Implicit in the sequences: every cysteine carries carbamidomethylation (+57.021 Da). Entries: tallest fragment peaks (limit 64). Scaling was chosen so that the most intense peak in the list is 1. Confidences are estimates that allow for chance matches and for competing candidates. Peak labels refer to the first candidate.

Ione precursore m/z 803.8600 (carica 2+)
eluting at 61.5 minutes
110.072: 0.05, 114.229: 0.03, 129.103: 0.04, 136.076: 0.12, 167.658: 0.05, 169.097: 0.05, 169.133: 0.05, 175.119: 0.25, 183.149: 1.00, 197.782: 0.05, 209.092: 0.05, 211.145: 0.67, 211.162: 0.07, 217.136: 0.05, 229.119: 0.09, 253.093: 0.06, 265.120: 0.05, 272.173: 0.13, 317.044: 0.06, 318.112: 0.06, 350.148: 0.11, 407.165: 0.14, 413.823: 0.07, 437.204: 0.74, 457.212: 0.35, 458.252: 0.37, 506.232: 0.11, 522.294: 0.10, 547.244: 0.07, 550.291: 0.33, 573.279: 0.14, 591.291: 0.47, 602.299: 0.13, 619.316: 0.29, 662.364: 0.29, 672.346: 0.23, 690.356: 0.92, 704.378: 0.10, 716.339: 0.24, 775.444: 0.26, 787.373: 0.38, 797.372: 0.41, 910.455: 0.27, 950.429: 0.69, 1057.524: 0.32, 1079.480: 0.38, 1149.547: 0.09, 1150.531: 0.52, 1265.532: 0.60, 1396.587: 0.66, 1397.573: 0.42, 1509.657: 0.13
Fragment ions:
ion	m/z
a2	183.149
y7	950.429
b2	211.145
y11	1396.587
y10	1265.532
y9	1150.531
y8	1079.480
y6	787.373
b4	457.212
y1	175.119
y5	716.339
y4	602.299
y12	1509.657
Y immonium	136.076
int(MDA)	318.112
int(YT)	265.120
Putative peptide: PLMDAEYANYYTR - very likely, 90%
Modifications: none; Molecular formula: C72H103N17O23S; Calculated mass: 1605.7133 Da; Matched intensity: 47%; Bond coverage: 10 of 12; Source protein: Splicing factor 3B subunit 1 (SF3B1, O75533); Taxon: Homo sapiens; Precursor neutral mass: 1605.705 Da; Order taken from the database: Y10-T12

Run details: Species sampled: Homo sapiens. Peptides were fragmented with HCD.